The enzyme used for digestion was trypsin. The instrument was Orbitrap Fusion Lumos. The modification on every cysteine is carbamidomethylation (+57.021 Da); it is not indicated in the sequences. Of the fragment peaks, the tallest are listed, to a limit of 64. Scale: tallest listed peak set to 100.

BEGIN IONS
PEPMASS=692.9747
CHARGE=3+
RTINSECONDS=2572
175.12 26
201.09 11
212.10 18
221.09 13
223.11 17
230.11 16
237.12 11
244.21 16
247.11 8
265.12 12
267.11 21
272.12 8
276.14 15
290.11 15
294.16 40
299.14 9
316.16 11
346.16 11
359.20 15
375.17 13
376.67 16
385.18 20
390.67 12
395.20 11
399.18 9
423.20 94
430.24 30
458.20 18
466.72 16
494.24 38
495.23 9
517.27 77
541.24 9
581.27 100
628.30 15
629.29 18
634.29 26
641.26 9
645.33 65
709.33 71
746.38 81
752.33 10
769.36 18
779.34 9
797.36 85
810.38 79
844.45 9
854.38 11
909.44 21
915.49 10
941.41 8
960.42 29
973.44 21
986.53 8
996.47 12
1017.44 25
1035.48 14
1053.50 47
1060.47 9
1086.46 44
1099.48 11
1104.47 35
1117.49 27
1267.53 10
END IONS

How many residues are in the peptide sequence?
18 residues in total.

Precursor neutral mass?
2075.902 Da, which is the difference m/z − 1.00728 multiplied by 3.

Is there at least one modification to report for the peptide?
Yes. What should be reported: oxidation on M17.

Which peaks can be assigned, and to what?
[(175.12, "y1 +R"), (494.24, "y4 +ATM[+15.9949]"), (581.27, "y5 +S"), (709.33, "y6 +Q"), (810.38, "y7 +T"), (973.44, "y8 +Y"), (1060.47, "y9 +S"), (1117.49, "y10 +G"), (294.16, "b3 +GVH"), (423.20, "b4 +E"), (212.10, "b4++"), (634.29, "b6 +PN"), (797.36, "b7 +Y"), (399.18, "b7++"), (960.42, "b8 +Y"), (1017.44, "b9 +G"), (1104.47, "b10 +S"), (1267.53, "b11 +Y"), (359.20, "y3-CH4SO"), (430.24, "y4-CH4SO"), (517.27, "y5-CH4SO"), (645.33, "y6-CH4SO"), (346.16, "y6-H2O++"), (746.38, "y7-CH4SO"), (909.44, "y8-CH4SO"), (996.47, "y9-CH4SO"), (1053.50, "y10-CH4SO"), (1099.48, "y10-H2O"), (276.14, "b3-H2O"), (390.67, "b7-NH3++"), (1086.46, "b10-H2O"), (395.20, "a4"), (769.36, "a7"), (221.09, "internal YG"), (230.11, "internal TQ"), (237.12, "internal YT-CO"), (247.11, "internal YT-H2O"), (265.12, "internal YT"), (267.11, "internal HE"), (375.17, "internal PNY")]

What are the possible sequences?
GVHEPNYYGSYTQSATM[+15.9949]R
Conf.: 99%
Likely co-fragmented peptide: AEAEAALQAANEAK (2+), giving b2 201.09, b3 272.12, y8 844.45, y9 915.49, y10 986.53